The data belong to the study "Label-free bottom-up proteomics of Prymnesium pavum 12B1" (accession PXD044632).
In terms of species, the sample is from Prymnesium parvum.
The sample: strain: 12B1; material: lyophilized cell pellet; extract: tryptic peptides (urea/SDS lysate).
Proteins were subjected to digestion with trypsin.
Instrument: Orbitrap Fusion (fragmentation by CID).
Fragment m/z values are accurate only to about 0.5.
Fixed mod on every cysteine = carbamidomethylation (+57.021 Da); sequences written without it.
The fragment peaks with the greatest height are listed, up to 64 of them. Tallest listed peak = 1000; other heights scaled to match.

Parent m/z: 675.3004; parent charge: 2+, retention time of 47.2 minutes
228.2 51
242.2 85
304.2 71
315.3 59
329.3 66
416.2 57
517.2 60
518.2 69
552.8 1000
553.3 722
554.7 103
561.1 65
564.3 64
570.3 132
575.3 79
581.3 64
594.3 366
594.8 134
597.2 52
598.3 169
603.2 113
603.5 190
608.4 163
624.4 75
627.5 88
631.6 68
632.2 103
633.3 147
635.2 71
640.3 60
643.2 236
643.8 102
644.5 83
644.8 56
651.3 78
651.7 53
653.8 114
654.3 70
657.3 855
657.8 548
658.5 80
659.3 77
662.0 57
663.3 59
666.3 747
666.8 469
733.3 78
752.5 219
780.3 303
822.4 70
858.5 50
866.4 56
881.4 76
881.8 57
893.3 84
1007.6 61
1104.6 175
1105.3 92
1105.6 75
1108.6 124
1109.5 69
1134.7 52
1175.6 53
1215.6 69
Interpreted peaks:
y2: 304.2
y4: 518.2
y5: 633.3
y6: 780.3
y7: 893.3
y8: 1007.6
y9: 1104.6
y9++: 552.8
y10++: 603.5
b6: 570.3
b11: 1175.6
y10-H2O++: 594.3
b3-H2O: 228.2
a4: 315.3
prec-H2O++: 666.3
Interpretation: GSTPNIM(ox)DDVER
Chance of being right: 0.99
Modifications: oxidation on M7
Formula: C53H88N16O23S
Calculated monoisotopic mass: 1348.5929 Da
Bonds covered: 9 of 11
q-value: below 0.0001
Source protein: CCT-theta (AB1Y20_011007, A0AB34IKJ1)
Location: 385-396